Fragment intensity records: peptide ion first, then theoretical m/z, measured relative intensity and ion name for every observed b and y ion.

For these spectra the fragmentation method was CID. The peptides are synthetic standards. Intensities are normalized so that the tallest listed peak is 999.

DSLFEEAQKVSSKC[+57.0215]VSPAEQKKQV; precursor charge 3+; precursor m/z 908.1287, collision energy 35
316.150 | 51 <b3>
374.240 | 120 <y3>
380.222 | 13 <y6(2+)>
415.740 | 32 <y7(2+)>
463.219 | 84 <b4>
464.267 | 63 <y8(2+)>
502.335 | 102 <y4>
507.783 | 61 <y9(2+)>
524.751 | 17 <b9(2+)>
557.317 | 32 <y10(2+)>
574.285 | 57 <b10(2+)>
592.261 | 85 <b5>
617.801 | 23 <b11(2+)>
630.393 | 129 <y5>
637.332 | 119 <y11(2+)>
661.317 | 58 <b12(2+)>
701.380 | 125 <y12(2+)>
721.304 | 157 <b6>
744.896 | 143 <y13(2+)>
759.436 | 144 <y6>
788.412 | 375 <y14(2+)>
792.341 | 427 <b7>
805.380 | 137 <b14(2+)>
830.473 | 186 <y7>
837.946 | 210 <y15(2+)>
854.914 | 206 <b15(2+)>
920.400 | 94 <b8>
927.526 | 577 <y8>
966.023 | 179 <y17(2+)>
982.475 | 50 <b18(2+)>
1001.541 | 532 <y18(2+)>
1014.558 | 710 <y9>
1046.996 | 90 <b19(2+)>
1048.495 | 102 <b9>
1066.062 | 793 <y19(2+)>
1113.626 | 251 <y10>
1130.584 | 999 <y20(2+)>
1147.563 | 330 <b10>
1175.073 | 561 <b21(2+)>
1234.595 | 136 <b11>
1239.121 | 909 <b22(2+)>
1260.660 | 59 <y22(2+)>
1273.657 | 203 <y11>
1321.627 | 85 <b12>
1401.752 | 24 <y12>
1449.722 | 112 <b13>
1488.784 | 18 <y13>
1575.816 | 21 <y14>
1609.753 | 14 <b14>
1674.884 | 14 <y15>
1708.821 | 30 <b15>
1795.853 | 30 <b16>
1802.979 | 3 <y16>
1892.906 | 2 <b17>
1963.943 | 3 <b18>

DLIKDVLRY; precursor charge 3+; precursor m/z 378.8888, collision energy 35
182.081 | 11 <y1>
226.137 | 27 <y3(2+)>
229.118 | 183 <b2>
235.652 | 1 <b4(2+)>
275.671 | 12 <y4(2+)>
293.166 | 5 <b5(2+)>
333.184 | 10 <y5(2+)>
338.182 | 62 <y2>
342.202 | 29 <b3>
342.700 | 29 <b6(2+)>
397.232 | 70 <y6(2+)>
399.242 | 5 <b7(2+)>
451.266 | 138 <y3>
453.774 | 999 <y7(2+)>
470.297 | 2 <b4>
477.293 | 19 <b8(2+)>
510.316 | 10 <y8(2+)>
550.335 | 8 <y4>
585.324 | 22 <b5>
665.362 | 9 <y5>
684.393 | 18 <b6>
793.457 | 1 <y6>

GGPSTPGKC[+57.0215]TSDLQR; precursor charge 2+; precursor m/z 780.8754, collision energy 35
303.178 | 5 <y2>
400.183 | 25 <b5>
416.262 | 201 <y3>
440.203 | 17 <y7(2+)>
472.219 | 5 <b10(2+)>
497.235 | 9 <b6>
504.251 | 10 <y8(2+)>
531.289 | 24 <y4>
532.761 | 37 <y9(2+)>
554.257 | 15 <b7>
581.288 | 217 <y10(2+)>
618.321 | 57 <y5>
629.790 | 7 <b13(2+)>
631.812 | 123 <y11(2+)>
675.328 | 13 <y12(2+)>
682.352 | 17 <b8>
693.820 | 45 <b14(2+)>
719.368 | 74 <y6>
723.854 | 119 <y13(2+)>
752.365 | 52 <y14(2+)>
842.383 | 5 <b9>
879.399 | 240 <y7>
943.430 | 21 <b10>
1007.494 | 31 <y8>
1030.462 | 15 <b11>
1064.515 | 66 <y9>
1145.489 | 193 <b12>
1161.568 | 999 <y10>
1258.573 | 8 <b13>
1262.616 | 41 <y11>
1349.648 | 7 <y12>
1386.632 | 55 <b14>

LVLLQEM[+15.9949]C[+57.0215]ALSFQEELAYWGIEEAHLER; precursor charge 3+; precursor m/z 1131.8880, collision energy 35
326.244 | 29 <b3>
377.696 | 1 <y6(2+)>
417.246 | 23 <y3>
439.328 | 43 <b4>
442.217 | 8 <y7(2+)>
527.270 | 23 <y9(2+)>
554.305 | 89 <y4>
567.386 | 50 <b5>
620.309 | 69 <y10(2+)>
625.342 | 72 <y5>
696.429 | 35 <b6>
701.841 | 41 <y11(2+)>
737.360 | 36 <y12(2+)>
754.384 | 100 <y6>
793.902 | 42 <y13(2+)>
843.464 | 46 <b7>
858.423 | 46 <y14(2+)>
883.427 | 172 <y7>
986.974 | 151 <y16(2+)>
996.511 | 192 <y8>
1003.495 | 62 <b8>
1053.532 | 382 <y9>
1060.508 | 379 <y17(2+)>
1074.532 | 130 <b9>
1104.024 | 999 <y18(2+)>
1160.566 | 324 <y19(2+)>
1187.616 | 182 <b10>
1196.084 | 308 <y20(2+)>
1239.612 | 218 <y10>
1274.648 | 51 <b11>
1276.100 | 196 <y21(2+)>
1349.617 | 597 <y22(2+)>
1402.675 | 126 <y11>
1414.139 | 738 <y23(2+)>
1421.717 | 26 <b12>
1473.712 | 57 <y12>
1478.168 | 529 <y24(2+)>
1534.710 | 288 <y25(2+)>
1545.751 | 11 <b26(2+)>
1549.775 | 31 <b13>
1586.796 | 16 <y13>
1591.252 | 93 <y26(2+)>
1610.272 | 16 <b27(2+)>
1640.786 | 16 <y27(2+)>
1678.818 | 20 <b14>
1715.839 | 5 <y14>
1807.860 | 8 <b15>
1844.881 | 8 <y15>
1920.945 | 13 <b16>
1972.940 | 3 <y16>
1991.982 | 20 <b17>

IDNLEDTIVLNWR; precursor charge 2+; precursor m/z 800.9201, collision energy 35
229.118 | 8 <b2>
343.161 | 72 <b3>
361.198 | 259 <y2>
451.266 | 3 <y7(2+)>
456.245 | 64 <b4>
475.241 | 883 <y3>
508.780 | 7 <y8(2+)>
573.301 | 16 <y9(2+)>
585.288 | 102 <b5>
588.325 | 936 <y4>
629.843 | 11 <y10(2+)>
687.394 | 999 <y5>
700.315 | 123 <b6>
744.378 | 196 <y12(2+)>
800.478 | 1 <y6>
901.525 | 167 <y7>
914.447 | 312 <b8>
1013.515 | 453 <b9>
1016.552 | 312 <y8>
1126.599 | 414 <b10>
1145.595 | 318 <y9>
1240.642 | 193 <b11>
1258.679 | 55 <y10>
1372.722 | 22 <y11>
1426.721 | 53 <b12>
1487.749 | 7 <y12>

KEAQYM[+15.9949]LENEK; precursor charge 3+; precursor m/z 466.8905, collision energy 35
138.581 | 1 <y2(2+)>
147.113 | 11 <y1>
195.603 | 3 <y3(2+)>
229.124 | 12 <b4(2+)>
258.145 | 27 <b2>
260.124 | 8 <y4(2+)>
276.155 | 20 <y2>
310.656 | 83 <b5(2+)>
316.666 | 88 <y5(2+)>
329.182 | 53 <b3>
384.173 | 792 <b6(2+)>
390.184 | 343 <y6(2+)>
390.198 | 343 <y3>
440.715 | 204 <b7(2+)>
457.241 | 307 <b4>
471.715 | 6 <y7(2+)>
505.237 | 58 <b8(2+)>
519.241 | 384 <y4>
535.745 | 26 <y8(2+)>
562.258 | 37 <b9(2+)>
571.263 | 48 <y9(2+)>
620.304 | 266 <b5>
626.779 | 61 <b10(2+)>
632.325 | 999 <y5>
767.339 | 114 <b6>
779.360 | 110 <y6>
880.423 | 14 <b7>
942.424 | 9 <y7>
1009.466 | 4 <b8>

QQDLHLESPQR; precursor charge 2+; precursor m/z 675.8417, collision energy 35
257.124 | 71 <b2>
303.178 | 86 <y2>
311.651 | 36 <b5(2+)>
365.198 | 15 <y6(2+)>
368.193 | 8 <b6(2+)>
372.151 | 358 <b3>
400.230 | 300 <y3>
433.728 | 249 <y7(2+)>
476.230 | 20 <b8(2+)>
485.235 | 68 <b4>
487.262 | 999 <y4>
490.270 | 281 <y8(2+)>
524.757 | 29 <b9(2+)>
616.305 | 504 <y5>
622.294 | 207 <b5>
729.389 | 603 <y6>
735.378 | 139 <b6>
864.421 | 239 <b7>
866.448 | 475 <y7>
951.453 | 80 <b8>
979.532 | 239 <y8>
1048.506 | 9 <b9>
1094.559 | 181 <y9>
1176.564 | 60 <b10>
1222.617 | 68 <y10>